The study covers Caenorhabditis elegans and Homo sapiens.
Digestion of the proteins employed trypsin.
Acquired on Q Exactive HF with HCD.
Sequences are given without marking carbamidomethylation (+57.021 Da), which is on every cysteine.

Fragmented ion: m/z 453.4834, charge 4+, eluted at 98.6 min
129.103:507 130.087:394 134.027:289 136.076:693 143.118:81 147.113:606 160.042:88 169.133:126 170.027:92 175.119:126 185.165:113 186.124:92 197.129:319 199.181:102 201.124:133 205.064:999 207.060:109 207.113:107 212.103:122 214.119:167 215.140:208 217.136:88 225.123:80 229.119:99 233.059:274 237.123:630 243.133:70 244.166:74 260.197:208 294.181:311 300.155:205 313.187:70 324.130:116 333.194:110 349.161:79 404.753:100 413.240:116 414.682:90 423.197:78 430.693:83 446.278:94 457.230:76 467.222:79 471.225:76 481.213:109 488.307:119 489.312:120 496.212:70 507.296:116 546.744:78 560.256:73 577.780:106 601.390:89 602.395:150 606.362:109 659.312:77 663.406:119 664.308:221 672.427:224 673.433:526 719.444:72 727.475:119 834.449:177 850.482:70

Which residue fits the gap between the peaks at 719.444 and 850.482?
Here the gap is 131.038, a match for methionine (M) with its residue mass of 131.040.

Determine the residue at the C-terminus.
Lysine [K].

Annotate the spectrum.
147.113 = y1; 294.181 = y2; 197.129 = y3^2; 507.296 = y4; 606.362 = y5; 719.444 = y6; 850.482 = y7; 481.213 = b8^2; 546.744 = b9^2; 129.103 = y1-18; 130.087 = y1-17; 237.123 = a2; 313.187 = int. VNV; 324.130 = int. ADH; 423.197 = int. ADHV; 136.076 = immonium Y

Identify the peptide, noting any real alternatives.
TYADHVHHMIVNVFK
Confidence in the match: very high, 99%
Competing matches: none found